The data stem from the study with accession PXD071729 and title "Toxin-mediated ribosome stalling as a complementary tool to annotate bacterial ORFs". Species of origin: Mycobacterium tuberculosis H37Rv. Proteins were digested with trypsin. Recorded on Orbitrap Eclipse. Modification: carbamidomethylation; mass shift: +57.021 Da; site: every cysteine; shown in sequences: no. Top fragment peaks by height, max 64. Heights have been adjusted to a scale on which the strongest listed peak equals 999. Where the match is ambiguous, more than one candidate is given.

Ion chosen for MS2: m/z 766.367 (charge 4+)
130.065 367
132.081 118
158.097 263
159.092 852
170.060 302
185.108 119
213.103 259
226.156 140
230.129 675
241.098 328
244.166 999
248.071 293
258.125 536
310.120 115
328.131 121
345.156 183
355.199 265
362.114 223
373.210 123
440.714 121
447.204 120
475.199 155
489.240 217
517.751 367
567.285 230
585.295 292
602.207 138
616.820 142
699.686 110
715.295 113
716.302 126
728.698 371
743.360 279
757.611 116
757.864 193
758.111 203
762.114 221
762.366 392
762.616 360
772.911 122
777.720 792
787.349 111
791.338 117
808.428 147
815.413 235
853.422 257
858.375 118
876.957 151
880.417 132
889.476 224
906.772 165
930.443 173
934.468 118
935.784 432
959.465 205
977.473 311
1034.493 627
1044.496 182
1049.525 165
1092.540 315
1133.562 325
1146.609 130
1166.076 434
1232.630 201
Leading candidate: WASCNIFSTQDHAAAAVVVGPHGTPDEPK
Conf.: very high, 99%
PTMs: only the fixed ones | Molecular formula: C134H200N38O43S | Order taken from the database: T9-Q10, A14-V17, G23-T24, P25-D26, P28-K29
Annotated peaks:
244.166 y2
373.210 y3
585.295 y5
743.360 y7
880.417 y8
440.714 y8 2+
977.473 y9
489.240 y9 2+
1034.493 y10
517.751 y10 2+
1133.562 y11
567.285 y11 2+
1232.630 y12
616.820 y12 2+
772.911 y16 2+
808.428 y17 2+
876.957 y18 2+
934.468 y19 2+
699.686 y21 3+
1092.540 y22 2+
728.698 y22 3+
1166.076 y23 2+
777.720 y23 3+
815.413 y24 3+
853.422 y25 3+
906.772 y26 3+
935.784 y27 3+
959.465 y28 3+
258.125 b2
345.156 b3
226.156 y2-H2O
355.199 y3-H2O
602.207 b5-NH3
715.295 b6-NH3
230.129 a2
762.114 precursor-NH3 4+
248.071 int(SC)
362.114 int(SCN)
475.199 int(SCNI)
159.092 immonium W
762.366 precursor-NH3 4+ isotope
762.616 precursor-NH3 4+ 2nd isotope